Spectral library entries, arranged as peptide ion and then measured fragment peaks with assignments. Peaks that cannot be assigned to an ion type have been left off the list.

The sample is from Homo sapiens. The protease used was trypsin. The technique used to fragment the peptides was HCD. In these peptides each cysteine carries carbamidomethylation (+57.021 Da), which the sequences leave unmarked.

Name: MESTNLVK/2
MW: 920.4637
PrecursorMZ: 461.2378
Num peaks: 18
129.102 10 y1-H2O
130.086 7 y1-NH3
147.112 15 y1
233.095 65 a2
246.181 11 y2
261.090 26 b2
285.119 4 int STN-H2O
303.129 15 int STN
327.202 4 int NLV
329.181 4 int TNL
359.263 6 y3
416.212 23 int STNL
473.306 5 y4
574.356 8 y5
643.374 4 y6-H2O
661.386 100 y6
772.419 16 y7-H2O
790.428 66 y7
Probability: 99%